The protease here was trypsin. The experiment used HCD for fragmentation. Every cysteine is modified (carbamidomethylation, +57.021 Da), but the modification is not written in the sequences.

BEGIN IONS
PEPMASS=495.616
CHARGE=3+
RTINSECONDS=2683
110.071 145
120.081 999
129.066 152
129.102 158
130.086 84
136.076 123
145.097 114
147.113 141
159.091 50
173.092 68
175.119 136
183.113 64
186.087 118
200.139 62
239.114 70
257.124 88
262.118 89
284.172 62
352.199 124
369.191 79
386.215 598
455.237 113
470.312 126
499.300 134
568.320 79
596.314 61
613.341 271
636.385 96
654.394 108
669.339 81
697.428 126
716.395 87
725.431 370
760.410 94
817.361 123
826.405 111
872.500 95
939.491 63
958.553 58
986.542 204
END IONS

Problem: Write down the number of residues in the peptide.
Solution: The peptide is 13 residues long.

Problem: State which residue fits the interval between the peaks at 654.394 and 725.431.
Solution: Gap 71.037: alanine (A), residue mass 71.037.

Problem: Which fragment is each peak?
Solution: 175.119 y1 +R, 386.215 y3 +PN, 499.300 y4 +I, 613.341 y5 +N, 760.410 y6 +F, 470.312 b4, 654.394 b6 +PS, 725.431 b7 +A, 872.500 b8 +F, 986.542 b9 +N, 369.191 y3-NH3, 596.314 y5-NH3, 636.385 b6-H2O, 958.553 a9, 262.118 internal FN, 120.081 immonium F

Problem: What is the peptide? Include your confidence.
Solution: TRVLPSAFNIPNR
Estimated probability: 99%